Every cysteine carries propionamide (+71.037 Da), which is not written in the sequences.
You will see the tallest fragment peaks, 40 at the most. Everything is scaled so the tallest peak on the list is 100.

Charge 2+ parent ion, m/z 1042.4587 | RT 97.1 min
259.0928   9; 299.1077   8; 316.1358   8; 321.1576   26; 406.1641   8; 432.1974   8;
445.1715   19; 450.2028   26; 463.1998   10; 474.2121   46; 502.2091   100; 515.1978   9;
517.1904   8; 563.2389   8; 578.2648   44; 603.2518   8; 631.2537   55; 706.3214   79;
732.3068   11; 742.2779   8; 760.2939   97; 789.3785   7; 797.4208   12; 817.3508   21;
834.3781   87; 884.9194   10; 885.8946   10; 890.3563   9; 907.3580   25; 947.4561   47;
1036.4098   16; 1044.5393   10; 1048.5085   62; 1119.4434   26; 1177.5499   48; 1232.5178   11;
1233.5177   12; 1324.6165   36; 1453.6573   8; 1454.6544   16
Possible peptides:
1) [-17.0265]-QGFWEEFETLQQQECK 0.99
Molecular formula: C93H130N22O31S
Calculated monoisotopic mass: 2082.8993 Da
Mass error: +1.7 ppm
Intensity explained: 89%
Bond coverage: 11 of 15
From protein: Tyrosine-protein phosphatase non-receptor type 11 (PTPN11, Q06124)
Residues: 245-260
Measured neutral mass: 2082.903 Da
Explained peaks: 502.2091 is b4, 760.2939 is b6, 834.3781 is y6, 706.3214 is y5, 1048.5085 is y8, 631.2537 is b5, 1177.5499 is y9, 947.4561 is y7, 474.2121 is a4, 578.2648 is y4, 1324.6165 is y10, 321.1576 is y2, 450.2028 is y3, 1119.4434 is b9-H2O, 907.3580 is b7, 817.3508 is y6-NH3, 445.1715 is internal WEE, 1036.4098 is b8, 1233.5177 is b10-NH3, 1232.5178 is b10-H2O, 463.1998 is internal FWE, 259.0928 is internal EE, 432.1974 is y3-H2O, 742.2779 is b6-H2O, 603.2518 is a5, 406.1641 is internal EEF, 1453.6573 is y11, 299.1077 is b3-NH3

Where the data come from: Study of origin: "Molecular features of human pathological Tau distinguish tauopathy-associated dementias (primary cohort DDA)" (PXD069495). Species of origin: Homo sapiens. The sample: material: cerebral cortex; clinical group: chronic traumatic encephalopathy; extract: sarkosyl-insoluble fraction. The peptides come from proteins digested with trypsin. The peptides were measured on timsTOF Pro.